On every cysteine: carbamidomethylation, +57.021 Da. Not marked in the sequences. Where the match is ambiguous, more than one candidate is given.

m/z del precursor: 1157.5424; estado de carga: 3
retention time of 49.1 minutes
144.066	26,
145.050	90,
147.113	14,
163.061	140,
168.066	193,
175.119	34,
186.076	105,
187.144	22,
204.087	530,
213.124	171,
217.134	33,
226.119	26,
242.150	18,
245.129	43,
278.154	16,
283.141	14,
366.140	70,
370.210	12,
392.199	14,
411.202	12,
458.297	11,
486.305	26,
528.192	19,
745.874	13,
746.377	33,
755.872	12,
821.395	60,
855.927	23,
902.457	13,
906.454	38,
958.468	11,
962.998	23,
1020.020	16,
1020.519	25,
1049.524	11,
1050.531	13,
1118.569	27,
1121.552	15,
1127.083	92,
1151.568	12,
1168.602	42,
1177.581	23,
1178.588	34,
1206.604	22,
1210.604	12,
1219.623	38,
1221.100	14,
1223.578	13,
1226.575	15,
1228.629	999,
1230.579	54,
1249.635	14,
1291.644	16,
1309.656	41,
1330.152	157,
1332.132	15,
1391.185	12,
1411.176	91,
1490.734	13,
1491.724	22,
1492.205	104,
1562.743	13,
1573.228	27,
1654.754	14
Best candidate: TLNLTSLSIAFGVDEETMRR carrying about 1216 Da of N-glycan of unsettled composition, taking the precursor as the M+1 isotope peak [very likely]
Peak labels: 144.066 ox HexNAc fragment, 168.066 ox HexNAc-2H2O, 175.119 y1, 186.076 ox HexNAc-H2O, 187.144 a2, 204.087 ox HexNAc, 366.140 ox HexHexNAc, 411.202 y6^2+, 528.192 ox Hex2HexNAc, 755.872 y13^2+, 821.395 y6, 855.927 y15^2+, 906.454 y16^2+, 962.998 y17^2+, 1020.020 y18^2+, 1020.519 y18^2+ M+1, 1127.083 Y0^2+, 1228.629 Y1^2+, 1492.205 Y4^2+

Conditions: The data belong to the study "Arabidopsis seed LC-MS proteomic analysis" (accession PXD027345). Sample organism: Arabidopsis thaliana. Digestion enzyme: trypsin. The instrument was Q Exactive HF, and the fragmentation method was HCD.